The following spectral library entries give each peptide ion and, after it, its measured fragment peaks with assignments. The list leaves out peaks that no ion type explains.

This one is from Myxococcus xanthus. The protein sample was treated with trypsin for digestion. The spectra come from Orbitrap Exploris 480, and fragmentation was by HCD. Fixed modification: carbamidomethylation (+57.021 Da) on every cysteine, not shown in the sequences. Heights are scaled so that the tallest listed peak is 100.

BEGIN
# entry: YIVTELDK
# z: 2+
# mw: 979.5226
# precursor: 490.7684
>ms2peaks
262.140[15] y2, 277.155[26] b2, 312.154[8] int(VTE-H2O), 330.166[7] int(VTE)
344.184[3] y6-NH3²⁺, 375.226[14] y3, 443.248[3] int(IVTE), 459.209[3] int(TELD)
486.259[3] y4-H2O, 504.268[8] y4, 605.313[31] y5, 704.382[100] y6
817.468[16] y7
END
P(correct): 99%

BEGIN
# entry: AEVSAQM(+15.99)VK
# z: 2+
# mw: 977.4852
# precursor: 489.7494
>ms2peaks
300.154[7] b3, 389.710[8] y7²⁺, 393.218[9] y3, 434.172[5] int(SAQM(+15.99))
504.254[5] y4-NH3, 521.274[11] y4, 528.315[9] y5-CH4SO, 592.312[26] y5
615.346[37] y6-CH4SO, 661.333[7] y6-H2O, 662.316[5] y6-NH3, 679.344[100] y6
714.414[31] y7-CH4SO, 778.412[61] y7
END
P(correct): 99%